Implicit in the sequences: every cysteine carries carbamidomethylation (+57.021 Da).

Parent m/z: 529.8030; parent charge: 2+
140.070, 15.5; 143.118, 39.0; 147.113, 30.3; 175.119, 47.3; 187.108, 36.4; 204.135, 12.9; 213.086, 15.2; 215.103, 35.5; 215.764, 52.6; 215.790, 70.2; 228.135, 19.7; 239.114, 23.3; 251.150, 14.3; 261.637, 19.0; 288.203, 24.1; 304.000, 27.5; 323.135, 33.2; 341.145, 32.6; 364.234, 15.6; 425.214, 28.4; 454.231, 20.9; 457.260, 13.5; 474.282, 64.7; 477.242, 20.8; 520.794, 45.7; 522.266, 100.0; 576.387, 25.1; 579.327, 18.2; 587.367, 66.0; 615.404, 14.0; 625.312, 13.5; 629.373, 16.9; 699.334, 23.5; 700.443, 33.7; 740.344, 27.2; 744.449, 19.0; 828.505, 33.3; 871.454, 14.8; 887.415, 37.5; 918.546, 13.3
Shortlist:
1. ETQLLWLR: 99%
Mods: none
Monoisotopic mass: 1057.5920 Da
Precursor mass error: -0.5 ppm
Share of listed intensity explained: 33%
Cleavages seen: 6 of 7
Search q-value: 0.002
Protein: ethanolamine kinase (ETNK2, F1MRD9)
Precursor neutral mass: 1057.591 Da
Identified fragments:
175.119  y1
213.086  b2-18
288.203  y2
341.145  b3-18
454.231  b4-18
457.260  y3-17
474.282  y3
520.794  precursor-18(2+)
587.367  y4
700.443  y5
828.505  y6

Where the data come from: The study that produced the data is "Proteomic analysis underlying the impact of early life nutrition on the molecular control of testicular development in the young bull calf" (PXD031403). Species of origin: Bos taurus. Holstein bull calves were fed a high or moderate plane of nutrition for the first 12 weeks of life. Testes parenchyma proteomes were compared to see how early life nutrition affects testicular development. Digested with trypsin. These are HCD spectra acquired on Q Exactive.